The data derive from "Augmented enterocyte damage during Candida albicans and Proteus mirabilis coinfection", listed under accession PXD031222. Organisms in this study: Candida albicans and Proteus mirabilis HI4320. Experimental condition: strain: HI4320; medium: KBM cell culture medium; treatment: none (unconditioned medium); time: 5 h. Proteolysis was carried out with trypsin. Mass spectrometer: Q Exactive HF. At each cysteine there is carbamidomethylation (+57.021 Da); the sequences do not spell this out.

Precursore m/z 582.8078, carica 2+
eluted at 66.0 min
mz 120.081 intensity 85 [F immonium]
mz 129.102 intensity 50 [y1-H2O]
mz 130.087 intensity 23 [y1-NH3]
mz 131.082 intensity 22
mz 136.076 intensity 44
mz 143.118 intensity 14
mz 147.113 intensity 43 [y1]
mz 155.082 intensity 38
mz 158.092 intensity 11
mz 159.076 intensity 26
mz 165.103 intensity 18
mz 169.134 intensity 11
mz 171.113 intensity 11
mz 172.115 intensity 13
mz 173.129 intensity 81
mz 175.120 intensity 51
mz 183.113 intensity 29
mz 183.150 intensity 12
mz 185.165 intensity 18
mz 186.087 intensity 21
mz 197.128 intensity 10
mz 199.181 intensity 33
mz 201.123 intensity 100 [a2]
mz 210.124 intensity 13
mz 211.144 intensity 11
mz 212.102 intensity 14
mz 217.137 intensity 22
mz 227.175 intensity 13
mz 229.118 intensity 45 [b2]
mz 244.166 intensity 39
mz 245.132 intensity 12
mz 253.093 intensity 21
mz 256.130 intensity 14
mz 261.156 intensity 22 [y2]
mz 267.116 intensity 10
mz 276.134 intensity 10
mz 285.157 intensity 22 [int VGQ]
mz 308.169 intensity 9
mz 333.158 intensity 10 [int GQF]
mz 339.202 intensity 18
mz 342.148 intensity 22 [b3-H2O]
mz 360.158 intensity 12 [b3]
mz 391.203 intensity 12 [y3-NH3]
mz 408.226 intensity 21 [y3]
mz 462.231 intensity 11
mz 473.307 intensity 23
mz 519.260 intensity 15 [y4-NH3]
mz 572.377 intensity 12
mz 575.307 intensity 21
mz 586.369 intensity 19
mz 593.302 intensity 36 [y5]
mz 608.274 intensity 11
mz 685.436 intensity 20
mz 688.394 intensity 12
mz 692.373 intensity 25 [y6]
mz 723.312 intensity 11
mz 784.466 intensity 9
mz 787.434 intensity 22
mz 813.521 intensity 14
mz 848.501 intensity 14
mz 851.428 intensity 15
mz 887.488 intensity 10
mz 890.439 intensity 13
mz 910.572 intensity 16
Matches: {"EVMLVGQFNK": 0.99}
Modifications: none | Elemental formula: C52H85N13O15S | Calculated mass: 1163.6009 Da | Intensity explained: 37% | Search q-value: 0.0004 | Protein match: Transcriptional regulator MraZ (mraZ, B4F120) | Observed mass: 1163.601 Da | Stretches of unproven order: E1-V2, G6-Q7